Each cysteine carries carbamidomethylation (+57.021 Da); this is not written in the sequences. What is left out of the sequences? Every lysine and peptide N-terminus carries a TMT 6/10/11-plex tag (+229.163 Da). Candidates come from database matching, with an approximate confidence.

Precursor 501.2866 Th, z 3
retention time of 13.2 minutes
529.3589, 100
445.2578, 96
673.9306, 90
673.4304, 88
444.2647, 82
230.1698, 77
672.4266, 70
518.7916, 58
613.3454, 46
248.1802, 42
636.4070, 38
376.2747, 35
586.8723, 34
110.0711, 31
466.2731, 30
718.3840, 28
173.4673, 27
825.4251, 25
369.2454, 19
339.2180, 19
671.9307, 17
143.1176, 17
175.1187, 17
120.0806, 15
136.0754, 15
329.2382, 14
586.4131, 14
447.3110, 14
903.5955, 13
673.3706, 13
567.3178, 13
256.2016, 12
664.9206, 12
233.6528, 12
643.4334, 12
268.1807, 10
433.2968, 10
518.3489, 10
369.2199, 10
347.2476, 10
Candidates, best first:
- RPPPPDFPPPR	99%
PTMs: only the fixed ones
Molecular formula: C68[13C]4H109N18[15N]O16
Theoretical neutral mass: 1500.8404 Da
Mass error: -1.6 ppm
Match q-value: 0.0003
Source protein: Splicing factor srp2-like protein (CTHT_0043780, G0S8X5)
Species: Chaetomium thermophilum
Peak labels: 445.2578: b(6)++, 230.1698: tag ion, 518.7916: b(7)++, 613.3454: y(5), 466.2731: y(4), 825.4251: y(7), 339.2180: b(4)++, 175.1187: y(1), 120.0806: immonium F, 567.3178: b(8)++, 233.6528: b(2)-NH3++, 369.2199: y(3)

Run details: The sample analysed here came from Thermochaetoides thermophila. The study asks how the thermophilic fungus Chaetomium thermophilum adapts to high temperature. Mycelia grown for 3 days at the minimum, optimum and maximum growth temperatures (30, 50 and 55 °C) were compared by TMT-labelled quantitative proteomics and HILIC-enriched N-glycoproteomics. Peptides were generated by digestion with trypsin. The mass spectrometer used was Q Exactive Plus, with HCD as the fragmentation method.